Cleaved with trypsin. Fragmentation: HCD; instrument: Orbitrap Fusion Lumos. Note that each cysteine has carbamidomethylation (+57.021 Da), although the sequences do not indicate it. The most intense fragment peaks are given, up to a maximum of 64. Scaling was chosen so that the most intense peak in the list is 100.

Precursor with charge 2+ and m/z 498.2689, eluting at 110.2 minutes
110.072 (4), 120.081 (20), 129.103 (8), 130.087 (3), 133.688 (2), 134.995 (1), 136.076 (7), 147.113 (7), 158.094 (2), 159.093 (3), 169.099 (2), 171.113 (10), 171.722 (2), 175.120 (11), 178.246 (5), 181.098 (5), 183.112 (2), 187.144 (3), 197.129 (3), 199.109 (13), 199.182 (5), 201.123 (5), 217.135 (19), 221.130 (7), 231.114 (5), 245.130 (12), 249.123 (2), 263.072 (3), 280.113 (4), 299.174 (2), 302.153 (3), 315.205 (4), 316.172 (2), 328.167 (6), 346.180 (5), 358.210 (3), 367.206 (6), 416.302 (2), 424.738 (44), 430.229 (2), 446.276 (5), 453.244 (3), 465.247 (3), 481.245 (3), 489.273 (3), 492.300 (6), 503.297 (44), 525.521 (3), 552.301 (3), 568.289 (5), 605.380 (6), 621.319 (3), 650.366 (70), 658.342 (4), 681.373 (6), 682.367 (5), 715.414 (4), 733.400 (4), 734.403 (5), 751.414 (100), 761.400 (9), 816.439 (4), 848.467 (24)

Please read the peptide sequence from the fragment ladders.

In neutral form, the 2+ precursor at m/z 498.2689 has a mass of 994.523 Da.

With water plus a proton (19.018) as the starting point, the y ladder from the C-terminus reads:
y1 175.120: +156.102 = R
y 446.276: +271.156 = a gap that this step does not resolve
y 503.297: +57.021 = G
y 650.366: +147.069 = F
y 751.414: +101.048 = T
y 848.467: +97.053 = P
Last y ion to MH+: 147.06 = F

b ions: N-terminus first, starting mass one proton (1.007):
b2 245.130: +244.123 = perhaps F + P, or L/I + M (order unknown)
b3 346.180: +101.050 = T

Putting the steps together: FPTFG<271.156>R. This is not a full sequence.

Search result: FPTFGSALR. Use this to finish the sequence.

- SAL: calculated 271.153, observed 271.156
Peptide mass: 994.524 Da (calculated).

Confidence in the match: 99%
Marked peaks:
120.081,immonium F
158.094,y1-NH3
171.113,int PT-CO
175.120,y1
181.098,int PT-H2O
199.109,int PT
217.135,a2
221.130,int TF-CO
231.114,int TF-H2O
245.130,b2
249.123,int TF
328.167,b3-H2O
346.180,b3
367.206,y7-H2O^2
424.738,y8^2
446.276,y4
503.297,y5
650.366,y6
733.400,y7-H2O
751.414,y7
848.467,y8